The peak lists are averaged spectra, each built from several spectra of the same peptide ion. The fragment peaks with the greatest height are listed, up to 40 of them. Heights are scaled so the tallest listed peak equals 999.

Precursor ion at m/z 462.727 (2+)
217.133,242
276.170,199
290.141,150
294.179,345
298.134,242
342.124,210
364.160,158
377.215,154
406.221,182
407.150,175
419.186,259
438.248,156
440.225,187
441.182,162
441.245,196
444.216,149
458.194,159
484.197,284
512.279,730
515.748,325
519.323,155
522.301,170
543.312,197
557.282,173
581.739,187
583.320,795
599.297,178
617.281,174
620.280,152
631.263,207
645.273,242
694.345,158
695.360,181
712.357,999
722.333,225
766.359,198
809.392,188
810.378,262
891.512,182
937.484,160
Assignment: DPEAAFFK (confidence 0.99)
Chemical formula: C44H61N9O13 | Monoisotopic mass: 923.4389 Da | Bonds covered: 5 of 7 | Residues the ladder does not order: D1-P2, F7-K8
Peak assignments:
m/z 276.170: y2-H2O
m/z 290.141: int(AAF)
m/z 294.179: y2
m/z 298.134: int(PEA)
m/z 342.124: b3
m/z 419.186: int(EAAF)
m/z 441.245: y3
m/z 484.197: b5
m/z 512.279: y4
m/z 583.320: y5
m/z 631.263: b6
m/z 694.345: y6-H2O
m/z 712.357: y6

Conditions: Species of origin: Zea mays. Fragmented by CID.